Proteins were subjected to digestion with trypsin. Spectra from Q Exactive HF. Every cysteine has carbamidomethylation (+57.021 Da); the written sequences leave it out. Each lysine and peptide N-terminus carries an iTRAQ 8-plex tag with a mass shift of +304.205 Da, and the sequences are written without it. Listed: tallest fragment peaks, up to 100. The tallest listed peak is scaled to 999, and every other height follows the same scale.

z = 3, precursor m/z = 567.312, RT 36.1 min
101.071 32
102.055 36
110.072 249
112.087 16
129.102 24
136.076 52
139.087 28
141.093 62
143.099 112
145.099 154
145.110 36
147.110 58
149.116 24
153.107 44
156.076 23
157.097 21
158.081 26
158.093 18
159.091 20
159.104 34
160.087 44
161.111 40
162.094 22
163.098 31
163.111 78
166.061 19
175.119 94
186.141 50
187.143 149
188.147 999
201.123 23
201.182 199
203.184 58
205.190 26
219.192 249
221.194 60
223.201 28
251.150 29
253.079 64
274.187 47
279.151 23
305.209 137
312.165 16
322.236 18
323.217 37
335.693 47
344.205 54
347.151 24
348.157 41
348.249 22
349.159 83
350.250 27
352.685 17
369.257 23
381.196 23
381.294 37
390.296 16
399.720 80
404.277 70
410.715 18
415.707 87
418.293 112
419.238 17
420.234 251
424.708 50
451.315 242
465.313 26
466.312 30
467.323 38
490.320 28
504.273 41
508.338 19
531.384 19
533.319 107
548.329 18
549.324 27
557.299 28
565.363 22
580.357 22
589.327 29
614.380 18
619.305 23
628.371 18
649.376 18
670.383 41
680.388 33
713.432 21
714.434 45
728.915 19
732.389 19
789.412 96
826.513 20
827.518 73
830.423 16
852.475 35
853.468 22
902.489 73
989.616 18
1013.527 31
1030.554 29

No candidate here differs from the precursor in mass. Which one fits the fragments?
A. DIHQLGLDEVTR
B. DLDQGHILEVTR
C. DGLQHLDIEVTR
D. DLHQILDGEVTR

Option A.

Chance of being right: 0.99
Fragment matches: y1 = 175.119; y4 = 504.273; y5 = 619.305; y6 = 732.389; y7 = 789.412; y8 = 902.489; y9 = 1030.554; b1 = 420.234; b2 = 533.319; b3 = 670.383; b3^2 = 335.693; b4^2 = 399.720; y1-NH3 = 158.093; y9-NH3 = 1013.527; immonium Q = 101.071; immonium E = 102.055; immonium H = 110.072; immonium R-NH3 = 112.087; intact tag = 305.209